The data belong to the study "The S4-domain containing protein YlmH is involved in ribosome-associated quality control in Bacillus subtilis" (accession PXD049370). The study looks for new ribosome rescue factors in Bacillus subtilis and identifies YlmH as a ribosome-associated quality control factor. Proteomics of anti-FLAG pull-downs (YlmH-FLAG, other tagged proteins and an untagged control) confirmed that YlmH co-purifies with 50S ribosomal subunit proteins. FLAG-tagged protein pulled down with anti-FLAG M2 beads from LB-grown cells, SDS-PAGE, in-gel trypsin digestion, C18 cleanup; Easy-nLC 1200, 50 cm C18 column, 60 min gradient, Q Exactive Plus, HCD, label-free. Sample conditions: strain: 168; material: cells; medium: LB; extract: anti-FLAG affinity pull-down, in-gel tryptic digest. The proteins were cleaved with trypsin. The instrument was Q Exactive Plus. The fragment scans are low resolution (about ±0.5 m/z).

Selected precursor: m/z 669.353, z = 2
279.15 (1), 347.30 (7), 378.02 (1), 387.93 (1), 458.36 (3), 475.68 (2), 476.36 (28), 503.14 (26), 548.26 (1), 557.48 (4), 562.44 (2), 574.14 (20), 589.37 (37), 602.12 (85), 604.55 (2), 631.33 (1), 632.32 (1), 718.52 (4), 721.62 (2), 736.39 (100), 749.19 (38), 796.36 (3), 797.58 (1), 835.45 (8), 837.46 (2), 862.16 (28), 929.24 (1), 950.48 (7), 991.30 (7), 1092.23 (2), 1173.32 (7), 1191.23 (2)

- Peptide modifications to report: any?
  Yes, the peptide bears cyclisation to pyroglutamate on the N-terminus.

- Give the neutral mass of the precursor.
  In daltons, 1336.691, from (m/z − 1.00728) × 2.

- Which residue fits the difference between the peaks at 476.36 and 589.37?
  The interval measures 113.01 and matches leucine or isoleucine (L/I), residue mass 113.08.

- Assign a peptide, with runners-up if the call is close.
  [-17.0265]-QLYDVFIETVK - very high

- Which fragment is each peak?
  y3 (347.30), y4 (476.36), y5 (589.37), y6 (736.39), y7 (835.45), y8 (950.48), y8 2+ (475.68), y9 2+ (557.48), b4 (503.14), b5 (602.12), b6 (749.19), b7 (862.16), b8 (991.30), y4-H2O (458.36), y6-H2O (718.52), a5 (574.14)

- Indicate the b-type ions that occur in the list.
  b4, b5, b6, b7 and b8.

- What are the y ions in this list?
  y3, y4, y5, y6, y7, y8 and y9.